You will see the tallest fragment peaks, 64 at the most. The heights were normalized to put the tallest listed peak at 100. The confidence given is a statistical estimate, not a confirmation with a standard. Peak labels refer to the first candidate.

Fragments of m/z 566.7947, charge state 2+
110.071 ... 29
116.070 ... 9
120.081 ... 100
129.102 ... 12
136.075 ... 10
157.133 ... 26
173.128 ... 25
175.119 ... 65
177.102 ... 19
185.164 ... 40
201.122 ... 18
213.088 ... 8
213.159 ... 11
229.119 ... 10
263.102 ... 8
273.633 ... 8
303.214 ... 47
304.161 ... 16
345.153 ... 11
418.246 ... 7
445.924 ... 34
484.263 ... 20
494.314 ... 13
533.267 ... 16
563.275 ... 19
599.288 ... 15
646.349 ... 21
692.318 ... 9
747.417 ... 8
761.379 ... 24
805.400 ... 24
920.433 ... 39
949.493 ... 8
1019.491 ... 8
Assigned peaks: {"175.12": "y1", "185.16": "a2", "920.43": "y8", "805.40": "y7", "563.28": "y5", "213.16": "b2", "692.32": "y6", "1019.49": "y9", "273.63": "y5-NH3^2"}
Assignment: LVDLESEATR
Estimated confidence: 0.99
Modifications: none | Elemental formula: C47H81N13O19 | Matched intensity: 30% | Bonds covered: 6 of 9 | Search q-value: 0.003 | Protein match: DUF3209 family protein (GOC85_11635, A0A8T5C829) | Organism: Haloferax volcanii

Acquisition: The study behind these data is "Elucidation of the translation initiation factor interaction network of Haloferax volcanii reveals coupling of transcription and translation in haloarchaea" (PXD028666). The sample derives from Haloferax volcanii. Digestion: trypsin. These are HCD spectra acquired on LTQ Orbitrap Velos.